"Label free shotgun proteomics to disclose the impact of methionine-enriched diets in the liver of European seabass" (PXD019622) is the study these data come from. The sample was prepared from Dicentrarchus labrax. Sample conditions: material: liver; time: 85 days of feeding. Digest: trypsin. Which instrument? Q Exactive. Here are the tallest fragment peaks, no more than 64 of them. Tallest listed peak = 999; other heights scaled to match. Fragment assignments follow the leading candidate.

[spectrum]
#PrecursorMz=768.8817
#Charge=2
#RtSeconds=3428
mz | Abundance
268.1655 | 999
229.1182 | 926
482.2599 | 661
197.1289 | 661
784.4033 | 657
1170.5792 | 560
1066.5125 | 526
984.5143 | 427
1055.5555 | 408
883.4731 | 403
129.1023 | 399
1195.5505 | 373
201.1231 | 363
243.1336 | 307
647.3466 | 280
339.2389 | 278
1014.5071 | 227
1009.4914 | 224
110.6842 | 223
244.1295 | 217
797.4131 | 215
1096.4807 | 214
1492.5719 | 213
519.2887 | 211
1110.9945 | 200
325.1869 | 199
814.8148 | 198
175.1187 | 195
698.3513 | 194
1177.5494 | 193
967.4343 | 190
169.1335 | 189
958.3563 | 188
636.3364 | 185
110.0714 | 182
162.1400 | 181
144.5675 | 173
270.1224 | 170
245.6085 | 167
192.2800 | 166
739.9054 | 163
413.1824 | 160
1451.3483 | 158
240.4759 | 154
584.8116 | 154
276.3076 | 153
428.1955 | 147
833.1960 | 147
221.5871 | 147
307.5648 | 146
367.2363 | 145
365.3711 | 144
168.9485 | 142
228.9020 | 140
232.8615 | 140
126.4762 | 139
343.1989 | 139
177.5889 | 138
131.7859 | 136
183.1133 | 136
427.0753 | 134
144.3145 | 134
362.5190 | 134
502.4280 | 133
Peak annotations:
698.3513  y(6)
797.4131  y(7) +V
1009.4914  y(9) +PD
1066.5125  y(10) +G
1195.5505  y(11) +E
229.1182  b(2) +VE
129.1023  y(1)-H2O
1177.5494  y(11)-H2O
201.1231  a(2)
110.0714  immonium H
Call: VEIEGPDVDIEGHK
Estimated confidence: 90%
Lower-ranked matches: none
Modifications: none | Mass error: +1.4 ppm | Share of listed intensity explained: 22% | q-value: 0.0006 | Protein: PDZ domain-containing protein (A0A8P4KK15) | Protein's organism: Dicentrarchus labrax | Measured neutral mass: 1535.749 Da